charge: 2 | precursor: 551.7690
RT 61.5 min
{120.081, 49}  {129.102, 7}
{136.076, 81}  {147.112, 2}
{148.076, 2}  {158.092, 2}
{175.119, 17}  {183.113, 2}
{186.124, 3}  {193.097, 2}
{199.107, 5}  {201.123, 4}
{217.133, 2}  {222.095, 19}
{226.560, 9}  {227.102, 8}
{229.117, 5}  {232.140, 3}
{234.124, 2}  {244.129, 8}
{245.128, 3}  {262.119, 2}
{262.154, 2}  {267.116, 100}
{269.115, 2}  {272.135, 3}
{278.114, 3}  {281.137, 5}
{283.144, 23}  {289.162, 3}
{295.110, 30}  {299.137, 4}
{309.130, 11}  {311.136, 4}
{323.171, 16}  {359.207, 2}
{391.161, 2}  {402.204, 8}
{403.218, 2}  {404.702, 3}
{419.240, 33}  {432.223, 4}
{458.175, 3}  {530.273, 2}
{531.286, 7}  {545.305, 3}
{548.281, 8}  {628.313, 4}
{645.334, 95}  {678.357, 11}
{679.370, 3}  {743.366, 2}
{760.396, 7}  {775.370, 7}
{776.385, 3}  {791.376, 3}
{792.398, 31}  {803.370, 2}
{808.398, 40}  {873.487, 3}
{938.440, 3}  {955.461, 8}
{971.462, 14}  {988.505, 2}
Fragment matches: {"120.081": "imm(F)", "136.076": "imm(Y)", "158.092": "y1-NH3", "175.119": "y1", "272.135": "y2-NH3", "283.144": "a2", "289.162": "y2", "311.136": "b2", "391.161": "internal NFE", "531.286": "y4", "678.357": "y5", "775.370": "y6-NH3", "792.398": "y6", "938.440": "y7-NH3", "955.461": "y7"}
Proposed peptide: FYNFEINR [very high, 99%]
Mods: none; Calculated monoisotopic mass: 1101.5243 Da; Precursor error: -0.8 ppm; Matched intensity: 33%; Cleavages seen: 6 of 7; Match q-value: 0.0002; Protein match: Uncharacterized protein (Ferpe_1542, H9UDL6); Taxon: Fervidobacterium pennivorans; Observed mass: 1101.523 Da
Probably co-isolated: MYYPEPFR/2 at m/z 551.75, with b2 295.110, y3 419.240, b3 458.175, y4 548.281, y5 645.334, y6 808.398, y7 971.462

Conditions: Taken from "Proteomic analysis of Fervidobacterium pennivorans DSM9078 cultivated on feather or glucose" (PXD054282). The sample derives from Fervidobacterium pennivorans DSM 9078. Sample details: strain: DSM 9078; genome: CP003260. Proteins were subjected to digestion with trypsin. What were the spectra measured on? Orbitrap Exploris 480.